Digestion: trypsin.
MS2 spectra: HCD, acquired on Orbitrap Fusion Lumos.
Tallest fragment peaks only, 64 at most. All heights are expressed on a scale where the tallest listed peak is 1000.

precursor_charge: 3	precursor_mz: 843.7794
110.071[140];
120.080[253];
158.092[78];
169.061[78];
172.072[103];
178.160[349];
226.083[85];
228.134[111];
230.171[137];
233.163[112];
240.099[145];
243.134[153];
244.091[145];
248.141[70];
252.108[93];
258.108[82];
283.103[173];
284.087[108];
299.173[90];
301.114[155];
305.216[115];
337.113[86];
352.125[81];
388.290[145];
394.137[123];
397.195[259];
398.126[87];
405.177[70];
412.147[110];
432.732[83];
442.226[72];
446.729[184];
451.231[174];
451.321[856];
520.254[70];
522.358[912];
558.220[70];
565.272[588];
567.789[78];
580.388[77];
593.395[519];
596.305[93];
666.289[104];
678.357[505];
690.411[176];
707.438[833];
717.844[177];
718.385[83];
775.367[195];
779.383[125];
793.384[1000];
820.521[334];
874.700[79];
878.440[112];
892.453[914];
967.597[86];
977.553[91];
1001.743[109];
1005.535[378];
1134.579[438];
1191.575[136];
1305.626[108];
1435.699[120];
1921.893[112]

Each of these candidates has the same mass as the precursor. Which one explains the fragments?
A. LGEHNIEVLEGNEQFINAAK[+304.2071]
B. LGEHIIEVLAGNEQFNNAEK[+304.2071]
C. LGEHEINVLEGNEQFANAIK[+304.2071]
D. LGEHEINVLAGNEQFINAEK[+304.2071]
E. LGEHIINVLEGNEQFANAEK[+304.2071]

Option A, LGEHNIEVLEGNEQFINAAK[+304.2071].

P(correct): 0.99
Fragment matches: b7 793.384 | b8 892.453 | y2 522.358 | y1 451.321 | y4 707.438 | y3 593.395 | b10 1134.579 | b9 1005.535 | y5 820.521 | b7++ 397.195 | imm F 120.080 | b7-H2O 775.367 | b8++ 446.729 | b13++ 717.844 | y4-NH3 690.411 | internal EGN-H2O 283.103 | internal EGN 301.114 | internal IE 243.134 | internal NE 244.091 | internal EQ-H2O 240.099 | imm H 110.071 | cleaved tag 305.216 | internal NI 228.134 | internal GN 172.072 | b11++ 596.305 | internal HN 252.108 | internal INA 299.173 | y6 967.597 | internal NE-H2O 226.083 | internal EQ 258.108 | b10++ 567.789 | internal EQF 405.177